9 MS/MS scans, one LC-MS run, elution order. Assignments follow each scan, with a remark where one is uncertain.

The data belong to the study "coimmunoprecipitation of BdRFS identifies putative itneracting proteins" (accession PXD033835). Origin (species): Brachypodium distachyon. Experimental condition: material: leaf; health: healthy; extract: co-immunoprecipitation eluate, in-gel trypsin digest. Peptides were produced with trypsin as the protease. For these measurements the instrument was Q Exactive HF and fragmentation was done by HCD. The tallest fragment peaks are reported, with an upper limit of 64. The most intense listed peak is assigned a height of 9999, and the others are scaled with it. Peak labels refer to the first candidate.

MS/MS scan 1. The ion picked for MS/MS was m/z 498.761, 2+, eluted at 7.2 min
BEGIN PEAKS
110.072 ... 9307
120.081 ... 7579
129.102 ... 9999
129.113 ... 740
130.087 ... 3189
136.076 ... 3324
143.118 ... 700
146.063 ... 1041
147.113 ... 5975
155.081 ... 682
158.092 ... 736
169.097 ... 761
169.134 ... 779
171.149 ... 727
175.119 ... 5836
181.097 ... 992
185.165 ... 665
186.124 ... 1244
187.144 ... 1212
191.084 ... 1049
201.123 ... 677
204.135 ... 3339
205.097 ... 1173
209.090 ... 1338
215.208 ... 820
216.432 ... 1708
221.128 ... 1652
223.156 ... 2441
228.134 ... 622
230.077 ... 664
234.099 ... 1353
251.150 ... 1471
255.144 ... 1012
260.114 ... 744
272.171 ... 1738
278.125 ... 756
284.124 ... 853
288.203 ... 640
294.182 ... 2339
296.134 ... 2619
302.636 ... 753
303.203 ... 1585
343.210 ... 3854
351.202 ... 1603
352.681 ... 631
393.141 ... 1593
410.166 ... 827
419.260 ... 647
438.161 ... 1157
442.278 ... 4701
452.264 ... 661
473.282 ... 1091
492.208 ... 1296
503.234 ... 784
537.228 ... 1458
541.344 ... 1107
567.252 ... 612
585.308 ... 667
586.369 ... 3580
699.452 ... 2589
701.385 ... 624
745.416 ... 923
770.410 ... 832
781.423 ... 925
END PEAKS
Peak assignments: y1 at 175.119 | y2 at 272.171 | y3 at 343.210 | y4 at 442.278 | y5 at 541.344 | y7 at 770.410 | y1-NH3 at 158.092 | y2-NH3 at 255.144 | b2-H2O at 209.090 | b4-H2O at 438.161 | b5-H2O at 537.228 | imm. R at 129.113
What it could be:
#1 EPDNVVAPR (0.95)
Matched intensity: 21%
Bonds covered: 6 of 8
Stretches of unproven order: E1-P2, D3-N4

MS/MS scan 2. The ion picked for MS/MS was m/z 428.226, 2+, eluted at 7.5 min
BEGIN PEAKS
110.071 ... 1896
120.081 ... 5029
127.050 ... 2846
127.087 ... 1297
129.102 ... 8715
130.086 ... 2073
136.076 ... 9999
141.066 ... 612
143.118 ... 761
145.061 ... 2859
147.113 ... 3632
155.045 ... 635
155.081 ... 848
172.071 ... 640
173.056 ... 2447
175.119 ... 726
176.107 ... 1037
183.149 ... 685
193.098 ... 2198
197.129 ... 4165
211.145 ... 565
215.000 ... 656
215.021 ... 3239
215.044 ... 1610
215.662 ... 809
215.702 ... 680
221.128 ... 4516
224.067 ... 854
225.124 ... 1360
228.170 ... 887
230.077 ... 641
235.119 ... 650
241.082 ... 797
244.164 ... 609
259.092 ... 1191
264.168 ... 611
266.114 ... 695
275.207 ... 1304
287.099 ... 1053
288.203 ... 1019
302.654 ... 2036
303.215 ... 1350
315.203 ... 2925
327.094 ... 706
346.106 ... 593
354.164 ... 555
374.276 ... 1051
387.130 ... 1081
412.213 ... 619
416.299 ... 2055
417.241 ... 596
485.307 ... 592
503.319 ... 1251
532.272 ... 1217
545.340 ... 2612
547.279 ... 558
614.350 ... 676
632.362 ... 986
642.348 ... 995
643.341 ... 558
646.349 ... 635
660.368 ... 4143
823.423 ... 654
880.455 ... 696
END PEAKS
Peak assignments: no ion series assigned
What it could be: unidentified

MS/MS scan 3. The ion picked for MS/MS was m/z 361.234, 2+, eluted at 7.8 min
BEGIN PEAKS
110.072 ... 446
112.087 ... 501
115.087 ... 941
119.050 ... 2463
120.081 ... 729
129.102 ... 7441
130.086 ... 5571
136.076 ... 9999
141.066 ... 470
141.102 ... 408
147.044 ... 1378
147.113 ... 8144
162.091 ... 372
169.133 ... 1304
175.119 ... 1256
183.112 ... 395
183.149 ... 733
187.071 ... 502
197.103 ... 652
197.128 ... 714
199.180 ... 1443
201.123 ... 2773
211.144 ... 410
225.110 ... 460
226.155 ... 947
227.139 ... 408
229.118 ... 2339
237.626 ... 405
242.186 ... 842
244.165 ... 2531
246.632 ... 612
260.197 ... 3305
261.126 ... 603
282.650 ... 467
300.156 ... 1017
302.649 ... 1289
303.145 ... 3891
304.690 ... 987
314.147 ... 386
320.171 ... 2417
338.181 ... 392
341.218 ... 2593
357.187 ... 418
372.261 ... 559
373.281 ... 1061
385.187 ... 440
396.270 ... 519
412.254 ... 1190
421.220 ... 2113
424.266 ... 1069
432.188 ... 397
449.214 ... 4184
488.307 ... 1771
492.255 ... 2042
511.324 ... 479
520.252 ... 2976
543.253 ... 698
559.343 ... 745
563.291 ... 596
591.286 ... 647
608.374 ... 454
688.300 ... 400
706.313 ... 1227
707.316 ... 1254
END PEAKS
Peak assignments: y1 at 147.113 | y2 at 244.165 | y3 at 341.218 | y4 at 412.254 | y5 at 511.324 | y6 at 608.374 | y6++ at 304.690 | b2 at 211.144 | y1-H2O at 129.102 | y1-NH3 at 130.086 | y2-H2O at 226.155 | y2-NH3 at 227.139 | a2 at 183.149
What it could be:
#1 LPVAPPK (0.95)
Matched intensity: 32%
Bonds covered: 6 of 6
Stretches of unproven order: none

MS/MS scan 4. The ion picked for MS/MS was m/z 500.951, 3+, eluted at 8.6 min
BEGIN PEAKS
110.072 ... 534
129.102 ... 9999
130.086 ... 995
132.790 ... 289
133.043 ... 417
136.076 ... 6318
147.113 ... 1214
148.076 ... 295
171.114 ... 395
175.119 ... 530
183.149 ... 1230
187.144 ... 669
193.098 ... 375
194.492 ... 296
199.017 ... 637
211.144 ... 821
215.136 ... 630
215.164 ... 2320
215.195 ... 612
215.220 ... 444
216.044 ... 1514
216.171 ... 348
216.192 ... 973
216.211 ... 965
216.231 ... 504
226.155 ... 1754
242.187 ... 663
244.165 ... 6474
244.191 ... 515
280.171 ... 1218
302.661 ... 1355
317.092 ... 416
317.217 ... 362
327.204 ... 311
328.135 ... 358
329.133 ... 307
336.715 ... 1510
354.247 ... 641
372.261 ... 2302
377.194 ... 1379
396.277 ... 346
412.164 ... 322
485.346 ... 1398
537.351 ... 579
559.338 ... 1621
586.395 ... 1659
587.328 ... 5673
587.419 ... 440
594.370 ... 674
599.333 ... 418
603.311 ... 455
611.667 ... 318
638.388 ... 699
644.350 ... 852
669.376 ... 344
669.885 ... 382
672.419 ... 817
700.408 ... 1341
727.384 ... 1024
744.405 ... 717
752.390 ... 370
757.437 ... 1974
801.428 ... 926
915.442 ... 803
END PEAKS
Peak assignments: no ion series assigned
What it could be: unknown

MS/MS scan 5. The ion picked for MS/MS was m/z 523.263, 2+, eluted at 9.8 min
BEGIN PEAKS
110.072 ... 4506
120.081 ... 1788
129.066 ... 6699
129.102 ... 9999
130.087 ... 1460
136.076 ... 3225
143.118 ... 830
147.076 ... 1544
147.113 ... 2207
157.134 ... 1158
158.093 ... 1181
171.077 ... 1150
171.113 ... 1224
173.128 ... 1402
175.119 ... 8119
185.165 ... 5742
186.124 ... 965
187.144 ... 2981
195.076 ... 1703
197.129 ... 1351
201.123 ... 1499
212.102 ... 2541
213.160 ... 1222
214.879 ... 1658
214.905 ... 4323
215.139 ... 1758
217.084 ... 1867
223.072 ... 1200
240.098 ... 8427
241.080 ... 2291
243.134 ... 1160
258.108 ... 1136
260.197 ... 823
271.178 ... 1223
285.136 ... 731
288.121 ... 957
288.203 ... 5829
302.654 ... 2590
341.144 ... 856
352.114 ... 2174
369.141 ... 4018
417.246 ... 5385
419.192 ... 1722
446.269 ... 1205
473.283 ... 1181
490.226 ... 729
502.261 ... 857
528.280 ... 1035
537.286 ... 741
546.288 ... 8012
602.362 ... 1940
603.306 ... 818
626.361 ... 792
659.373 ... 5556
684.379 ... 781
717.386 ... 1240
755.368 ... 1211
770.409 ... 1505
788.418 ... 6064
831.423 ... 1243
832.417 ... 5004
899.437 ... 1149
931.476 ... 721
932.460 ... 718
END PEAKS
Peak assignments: y1 at 175.119 | y2 at 288.203 | y3 at 417.246 | y4 at 546.288 | y5 at 659.373 | y6 at 788.418 | b2 at 258.108 | y1-NH3 at 158.093 | y2-NH3 at 271.178 | y4-H2O at 528.280 | y6-H2O at 770.409 | b2-H2O at 240.098 | b2-NH3 at 241.080 | b3-H2O at 369.141
What it could be:
#1 EQELEEIR (0.98)
Matched intensity: 38%
Bonds covered: 6 of 7
Stretches of unproven order: E1-Q2

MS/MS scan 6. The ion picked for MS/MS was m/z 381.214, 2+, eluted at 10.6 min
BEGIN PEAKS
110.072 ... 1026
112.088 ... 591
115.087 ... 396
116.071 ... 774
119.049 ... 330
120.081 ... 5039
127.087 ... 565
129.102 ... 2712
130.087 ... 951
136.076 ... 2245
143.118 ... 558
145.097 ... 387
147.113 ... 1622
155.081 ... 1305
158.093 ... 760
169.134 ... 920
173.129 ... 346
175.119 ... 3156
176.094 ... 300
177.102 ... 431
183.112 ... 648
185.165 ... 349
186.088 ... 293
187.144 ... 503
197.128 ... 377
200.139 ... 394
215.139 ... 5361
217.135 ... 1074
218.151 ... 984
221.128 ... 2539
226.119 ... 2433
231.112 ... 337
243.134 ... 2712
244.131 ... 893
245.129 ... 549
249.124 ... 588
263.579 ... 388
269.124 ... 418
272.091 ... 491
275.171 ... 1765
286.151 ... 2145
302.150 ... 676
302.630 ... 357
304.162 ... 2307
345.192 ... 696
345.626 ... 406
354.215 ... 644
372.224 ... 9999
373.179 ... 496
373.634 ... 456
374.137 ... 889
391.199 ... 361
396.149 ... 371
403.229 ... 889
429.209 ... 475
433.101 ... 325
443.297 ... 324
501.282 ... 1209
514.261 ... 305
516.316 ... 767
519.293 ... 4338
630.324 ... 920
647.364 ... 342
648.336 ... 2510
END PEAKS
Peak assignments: y1 at 147.113 | y2 at 218.151 | y3 at 275.171 | y4 at 372.224 | y5 at 519.293 | y6 at 648.336 | b2 at 243.134 | y1-H2O at 129.102 | y1-NH3 at 130.087 | y2-H2O at 200.139 | y4-H2O at 354.215 | y6-H2O at 630.324 | a2 at 215.139 | internal-PG-CO at 127.087 | internal-PG at 155.081 | internal-FP-CO at 217.135 | internal-PGA at 226.119 | internal-FP at 245.129 | internal-FPG at 302.150 | imm. F at 120.081
What it could be:
#1 IEFPGAK (0.99)
Matched intensity: 58%
Bonds covered: 6 of 6
Stretches of unproven order: none

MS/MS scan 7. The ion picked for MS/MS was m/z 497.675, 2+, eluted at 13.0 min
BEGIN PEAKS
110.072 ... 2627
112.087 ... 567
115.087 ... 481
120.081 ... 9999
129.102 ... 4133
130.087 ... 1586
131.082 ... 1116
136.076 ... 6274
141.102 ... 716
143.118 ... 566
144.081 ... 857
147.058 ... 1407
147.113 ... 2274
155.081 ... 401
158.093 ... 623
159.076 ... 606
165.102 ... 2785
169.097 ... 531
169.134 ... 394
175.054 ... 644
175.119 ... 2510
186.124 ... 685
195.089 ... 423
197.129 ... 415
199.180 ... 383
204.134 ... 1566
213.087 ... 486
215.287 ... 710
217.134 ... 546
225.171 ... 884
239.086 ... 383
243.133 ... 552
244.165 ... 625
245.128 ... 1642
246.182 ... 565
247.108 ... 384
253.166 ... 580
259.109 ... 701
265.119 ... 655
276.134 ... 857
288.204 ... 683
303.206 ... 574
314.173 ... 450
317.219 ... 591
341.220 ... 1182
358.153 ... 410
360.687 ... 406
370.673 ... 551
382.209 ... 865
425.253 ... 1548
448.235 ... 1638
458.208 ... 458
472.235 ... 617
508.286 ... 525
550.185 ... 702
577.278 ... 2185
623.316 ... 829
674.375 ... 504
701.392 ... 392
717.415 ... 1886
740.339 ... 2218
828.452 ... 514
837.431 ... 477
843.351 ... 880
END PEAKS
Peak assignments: no ion series assigned
What it could be: not identified

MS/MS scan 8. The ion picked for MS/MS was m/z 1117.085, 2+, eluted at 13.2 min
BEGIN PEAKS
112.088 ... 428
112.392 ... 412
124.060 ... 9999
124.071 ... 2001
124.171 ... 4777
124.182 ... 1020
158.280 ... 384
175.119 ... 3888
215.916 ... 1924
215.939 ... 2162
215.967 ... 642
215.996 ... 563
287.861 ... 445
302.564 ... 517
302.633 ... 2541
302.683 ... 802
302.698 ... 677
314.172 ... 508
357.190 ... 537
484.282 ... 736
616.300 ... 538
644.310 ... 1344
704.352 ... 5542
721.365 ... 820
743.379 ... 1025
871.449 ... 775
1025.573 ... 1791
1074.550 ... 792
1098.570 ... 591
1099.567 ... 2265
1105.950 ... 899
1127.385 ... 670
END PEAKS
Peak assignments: no ion series assigned
What it could be: no confident match

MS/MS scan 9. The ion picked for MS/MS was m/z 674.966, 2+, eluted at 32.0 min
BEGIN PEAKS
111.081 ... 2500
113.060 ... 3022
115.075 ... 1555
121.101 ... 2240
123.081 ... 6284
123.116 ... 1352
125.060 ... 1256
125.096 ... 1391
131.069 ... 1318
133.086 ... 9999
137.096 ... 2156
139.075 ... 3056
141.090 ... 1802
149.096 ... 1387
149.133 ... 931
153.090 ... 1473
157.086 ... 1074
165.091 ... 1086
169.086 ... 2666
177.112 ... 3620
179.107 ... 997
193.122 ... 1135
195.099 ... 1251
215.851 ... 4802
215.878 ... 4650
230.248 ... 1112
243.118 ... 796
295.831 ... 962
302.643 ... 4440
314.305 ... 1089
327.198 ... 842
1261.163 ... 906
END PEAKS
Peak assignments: no ion series assigned
What it could be: not identified